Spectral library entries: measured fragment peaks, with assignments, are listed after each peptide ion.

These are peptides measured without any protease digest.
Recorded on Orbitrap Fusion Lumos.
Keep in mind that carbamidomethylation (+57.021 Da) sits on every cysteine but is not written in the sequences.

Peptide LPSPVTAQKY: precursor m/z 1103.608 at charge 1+
101.070/151 = imm. Q
110.071/286
129.065/66
129.102/313
136.075/120 = imm. Y
145.097/66
156.101/77
157.097/108
167.081/120
169.133/364
173.092/145
178.153/182
183.148/264 = a2
185.091/248
197.128/387
200.102/124
201.122/281
211.143/331 = b2
236.673/63
239.149/362
240.134/369
254.148/108
257.160/203
264.133/140 = PSP-18 internal
266.148/101 = SPV-18 internal
270.183/69 = a3
280.165/615
282.143/159 = PSP internal
284.159/199 = SPV internal
293.148/67
294.155/165
298.175/850 = b3
301.150/278 = TAQ internal
310.175/461 = y2
315.200/77
325.186/99
328.196/82 = AQK internal
351.202/361
353.217/306
364.126/107
365.218/90
367.196/164
369.211/580 = PVTA internal
375.201/81
381.212/672 = PSPV internal
385.206/176 = SPVT internal
386.239/212
395.227/200 = b4
400.217/75 = VTAQ internal
420.223/257 = y3-18
421.207/414
429.243/113 = TAQK internal
438.234/418 = y3
456.242/84
464.250/452
466.301/444 = a5
469.276/114
473.271/98
482.259/294 = PSPVT internal
482.295/111
492.246/96
494.295/442 = b5
497.270/608 = PVTAQ internal
509.270/285 = y4
517.276/93
535.286/369
543.695/80
553.297/322 = PSPVTA internal
566.291/109
570.324/196
577.334/414 = b6-18
584.303/151
592.299/87
593.288/102 = y5-17
595.344/272 = b6
607.205/104
610.317/565 = y5
625.364/307 = PVTAQK internal
630.335/90
638.385/319 = a7
648.371/235 = b7-18
666.380/313 = b7
681.355/291
683.409/360
736.259/94
759.400/100
767.350/191
784.378/160
788.422/120 = y7-18
794.437/433 = b8
806.439/1000 = y7
809.448/153
893.468/295 = y8
902.039/118
922.539/198 = b9
940.471/375
990.518/303 = y9
1019.772/107
1020.095/128
1085.600/184 = prec-18
ID confidence: near certain, 99%